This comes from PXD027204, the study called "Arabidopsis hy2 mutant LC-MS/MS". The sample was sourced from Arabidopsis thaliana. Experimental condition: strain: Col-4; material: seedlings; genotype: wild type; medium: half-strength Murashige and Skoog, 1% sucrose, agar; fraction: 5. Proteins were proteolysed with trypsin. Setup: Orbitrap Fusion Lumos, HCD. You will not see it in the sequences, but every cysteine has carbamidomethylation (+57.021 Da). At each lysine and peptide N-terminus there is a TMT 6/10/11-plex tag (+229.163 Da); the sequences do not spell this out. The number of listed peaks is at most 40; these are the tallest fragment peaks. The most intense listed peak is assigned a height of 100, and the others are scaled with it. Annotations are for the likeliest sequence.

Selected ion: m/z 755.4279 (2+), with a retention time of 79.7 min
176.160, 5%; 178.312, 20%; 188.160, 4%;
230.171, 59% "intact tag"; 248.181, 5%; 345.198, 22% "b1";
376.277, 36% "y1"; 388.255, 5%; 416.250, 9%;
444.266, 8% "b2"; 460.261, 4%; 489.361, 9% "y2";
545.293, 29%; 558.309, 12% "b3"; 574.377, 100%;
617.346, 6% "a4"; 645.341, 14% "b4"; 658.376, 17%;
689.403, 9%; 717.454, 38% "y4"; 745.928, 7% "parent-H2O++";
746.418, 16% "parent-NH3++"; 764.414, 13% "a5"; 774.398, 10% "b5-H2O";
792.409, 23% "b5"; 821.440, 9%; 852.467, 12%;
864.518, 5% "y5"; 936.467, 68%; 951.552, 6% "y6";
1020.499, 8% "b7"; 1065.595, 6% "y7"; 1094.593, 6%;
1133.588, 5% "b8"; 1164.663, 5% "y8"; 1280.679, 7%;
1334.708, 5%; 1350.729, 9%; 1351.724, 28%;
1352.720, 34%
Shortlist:
* DVNSFPMLK at M+1 - 0.90
Elemental formula: C63[13C]8H115N13[15N]2O18S | Calculated mass: 1507.8474 Da | Measured neutral mass: 1508.841 Da (M+1 peak)
Another precursor seems to contribute: WEIYDPTK, charge 2, m/z 755.42; its peaks: b2 = 545.29, y3 = 574.38, b3 = 658.38, y4 = 689.40, b4 = 821.44, y5 = 852.47, b5 = 936.47, y7 = 1094.59